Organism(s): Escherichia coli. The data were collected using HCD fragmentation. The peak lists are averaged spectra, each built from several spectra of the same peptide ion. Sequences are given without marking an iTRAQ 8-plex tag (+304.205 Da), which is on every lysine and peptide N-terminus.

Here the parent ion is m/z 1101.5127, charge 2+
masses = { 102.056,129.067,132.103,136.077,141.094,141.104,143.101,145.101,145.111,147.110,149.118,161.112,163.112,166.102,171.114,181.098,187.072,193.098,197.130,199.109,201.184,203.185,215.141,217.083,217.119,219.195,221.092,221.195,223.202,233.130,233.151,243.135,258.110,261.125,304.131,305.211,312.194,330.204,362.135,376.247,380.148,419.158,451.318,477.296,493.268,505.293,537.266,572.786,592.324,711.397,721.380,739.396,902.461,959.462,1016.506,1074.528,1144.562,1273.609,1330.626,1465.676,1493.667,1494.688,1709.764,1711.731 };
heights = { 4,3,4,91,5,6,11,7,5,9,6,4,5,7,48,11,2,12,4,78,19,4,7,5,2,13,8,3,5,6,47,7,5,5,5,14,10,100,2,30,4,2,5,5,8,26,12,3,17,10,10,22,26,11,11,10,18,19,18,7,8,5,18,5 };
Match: AESFYGGGAEGYTDYPTL (confidence 0.99)
Elemental formula: C93[13C]7H140N21[15N]O34 | Theoretical neutral mass: 2201.0107 Da | Explained intensity: 78% | Bonds covered: 13 of 17 | Species: Escherichia coli | Residues the ladder does not order: G8-A9, Y12-D14
Identified fragments:
imm E 102.056
internal GA 129.067
y1 132.103
imm Y 136.077
internal PT-CO 171.114
internal PT-H2O 181.098
internal EG 187.072
internal YG-CO 193.098
internal PT 199.109
y2-H2O 215.141
internal ES 217.083
internal YG 221.092
internal YP-CO 233.130
y2 233.151
internal GAE 258.110
internal YP 261.125
tag ion 305.211
y3-H2O 312.194
y3 330.204
internal YTD-H2O 362.135
b1 376.247
internal YTD 380.148
a2 477.296
y4 493.268
b2 505.293
b3 592.324
a4 711.397
b4-H2O 721.380
b4 739.396
b5 902.461
b7 1016.506
b9 1144.562
b10 1273.609
b11 1330.626
b14 1709.764